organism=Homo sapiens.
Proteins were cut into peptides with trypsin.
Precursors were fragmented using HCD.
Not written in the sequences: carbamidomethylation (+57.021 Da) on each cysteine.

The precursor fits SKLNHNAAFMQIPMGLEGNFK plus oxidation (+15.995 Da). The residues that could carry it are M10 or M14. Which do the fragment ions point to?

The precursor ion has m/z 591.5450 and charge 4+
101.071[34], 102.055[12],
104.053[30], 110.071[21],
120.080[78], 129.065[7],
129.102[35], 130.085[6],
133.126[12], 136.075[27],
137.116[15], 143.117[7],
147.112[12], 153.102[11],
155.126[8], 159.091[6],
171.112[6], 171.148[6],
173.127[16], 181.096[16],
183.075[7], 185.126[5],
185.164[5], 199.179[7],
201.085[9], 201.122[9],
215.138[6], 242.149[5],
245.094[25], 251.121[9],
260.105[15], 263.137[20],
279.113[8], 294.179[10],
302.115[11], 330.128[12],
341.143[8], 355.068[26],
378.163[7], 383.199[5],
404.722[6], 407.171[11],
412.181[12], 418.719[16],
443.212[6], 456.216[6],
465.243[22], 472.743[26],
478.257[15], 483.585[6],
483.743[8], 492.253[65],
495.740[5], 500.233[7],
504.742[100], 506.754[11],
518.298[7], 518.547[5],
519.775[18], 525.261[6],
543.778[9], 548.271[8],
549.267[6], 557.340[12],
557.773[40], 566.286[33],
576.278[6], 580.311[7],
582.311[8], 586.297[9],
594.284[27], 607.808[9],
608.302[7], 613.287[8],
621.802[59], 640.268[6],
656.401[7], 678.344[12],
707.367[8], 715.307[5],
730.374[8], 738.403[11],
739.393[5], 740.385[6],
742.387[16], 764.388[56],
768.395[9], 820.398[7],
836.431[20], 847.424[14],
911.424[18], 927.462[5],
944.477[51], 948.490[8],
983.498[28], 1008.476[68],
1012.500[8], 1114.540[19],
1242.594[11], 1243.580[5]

Checked against y9²⁺ at 504.742, b11²⁺ at 621.802 and y9 at 1008.476: M14 fits, no fit for M10. Localized to M14: SKLNHNAAFMQIPM(ox)GLEGNFK.

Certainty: confident, 98%
Fragment ions: 504.742 = y9²⁺, 120.080 = imm. F, 1008.476 = y9, 492.253 = b9²⁺, 621.802 = b11²⁺, 764.388 = y7, 944.477 = y9-CH4SO, 557.773 = b10²⁺, 129.102 = y1-H2O, 101.071 = imm. Q, 104.053 = imm. M, 983.498 = b9, 594.284 = y5, 472.743 = y9-CH4SO²⁺, 245.094 = int. PM(ox), 465.243 = y4, 110.071 = imm. H, 836.431 = b8, 1114.540 = b10, 911.424 = y8, 418.719 = b8²⁺, 260.105 = int. MQ, 847.424 = y8-CH4SO, 678.344 = b12²⁺, 147.112 = y1, 102.055 = imm. E, 302.115 = int. PM(ox)G, 407.171 = int. FMQ, 1242.594 = b11, 294.179 = y2, 251.121 = int. FM-CO, 483.743 = b9-NH3²⁺, 707.367 = y6, 613.287 = b11-NH3²⁺, 279.113 = int. FM, 143.117 = int. GL-CO, 580.311 = b5, 576.278 = y5-H2O, 130.085 = y1-NH3, 456.216 = y8²⁺, 171.112 = int. GL, 495.740 = y9-H2O²⁺, 383.199 = b7²⁺, 242.149 = int. QI